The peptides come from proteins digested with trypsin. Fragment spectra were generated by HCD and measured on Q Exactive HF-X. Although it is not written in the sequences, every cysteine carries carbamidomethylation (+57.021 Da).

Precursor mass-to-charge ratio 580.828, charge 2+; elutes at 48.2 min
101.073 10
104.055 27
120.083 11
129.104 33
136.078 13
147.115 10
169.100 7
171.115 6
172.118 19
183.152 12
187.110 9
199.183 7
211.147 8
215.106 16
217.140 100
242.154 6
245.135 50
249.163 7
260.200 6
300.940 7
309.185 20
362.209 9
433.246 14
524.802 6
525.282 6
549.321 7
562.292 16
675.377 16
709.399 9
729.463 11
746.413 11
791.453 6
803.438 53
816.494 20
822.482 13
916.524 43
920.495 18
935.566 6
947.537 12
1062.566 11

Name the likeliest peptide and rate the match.
MLLGAIEAGGTK (0.99)

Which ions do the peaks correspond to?
147.115 (y1) | 362.209 (y4) | 433.246 (y5) | 562.292 (y6) | 675.377 (y7) | 746.413 (y8) | 803.438 (y9) | 916.524 (y10) | 245.135 (b2) | 129.104 (y1-H2O) | 217.140 (a2) | 171.115 (internal-LG) | 242.154 (internal-LGA) | 104.055 (imm(M))

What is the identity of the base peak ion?
The peak at m/z 217.140 comes from a2, that is, the first 2 residues (ML), charge 1+, minus CO.

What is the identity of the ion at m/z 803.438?
At m/z 803.438: y9, corresponding to the last 9 residues (GAIEAGGTK), charge 1+.